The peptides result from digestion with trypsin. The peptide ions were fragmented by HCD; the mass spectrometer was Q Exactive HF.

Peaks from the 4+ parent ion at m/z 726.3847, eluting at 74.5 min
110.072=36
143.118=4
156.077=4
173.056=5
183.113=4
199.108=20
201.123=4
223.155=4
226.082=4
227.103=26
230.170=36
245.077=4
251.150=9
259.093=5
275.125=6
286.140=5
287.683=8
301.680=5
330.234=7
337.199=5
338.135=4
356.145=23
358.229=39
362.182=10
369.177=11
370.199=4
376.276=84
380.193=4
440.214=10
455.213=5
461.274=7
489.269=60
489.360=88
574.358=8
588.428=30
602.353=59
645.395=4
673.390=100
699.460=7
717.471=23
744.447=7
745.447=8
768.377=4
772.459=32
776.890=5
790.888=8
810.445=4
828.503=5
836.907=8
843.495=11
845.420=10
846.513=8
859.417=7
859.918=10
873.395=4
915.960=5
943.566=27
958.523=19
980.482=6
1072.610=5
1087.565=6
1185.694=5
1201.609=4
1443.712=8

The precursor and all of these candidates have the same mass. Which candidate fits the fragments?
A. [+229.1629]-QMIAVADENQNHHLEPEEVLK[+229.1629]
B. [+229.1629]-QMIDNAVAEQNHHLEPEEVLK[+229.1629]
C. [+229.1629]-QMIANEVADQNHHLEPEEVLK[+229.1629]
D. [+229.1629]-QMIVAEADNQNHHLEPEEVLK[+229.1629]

[+229.1629]-QMIAVADENQNHHLEPEEVLK[+229.1629], labeled A.

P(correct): 99%
Fragment matches: {"110.072": "imm H", "199.108": "int. EP-28", "223.155": "int. HL-28", "227.103": "int. EP", "230.170": "tag ion", "245.077": "int. DE", "251.150": "int. HL", "259.093": "int. EE", "275.125": "int. HH", "286.140": "int. VAD", "330.234": "a1", "338.135": "int. EPE-18", "356.145": "int. EPE", "358.229": "b1", "362.182": "int. HLE-18", "376.276": "y1", "380.193": "int. HLE", "455.213": "int. PEEV", "461.274": "a2", "489.269": "b2", "489.360": "y2", "574.358": "a3", "588.428": "y3", "602.353": "b3", "645.395": "a4", "673.390": "b4", "699.460": "y4-18", "717.471": "y4", "772.459": "b5", "790.888": "b12(2+)", "828.503": "y5-18", "843.495": "b6", "846.513": "y5", "859.417": "b13(2+)", "859.918": "b13(2+) M+1", "915.960": "b14(2+)", "943.566": "y6", "958.523": "b7", "980.482": "b15(2+)", "1072.610": "y7", "1087.565": "b8", "1185.694": "y8", "1201.609": "b9", "1443.712": "b11"}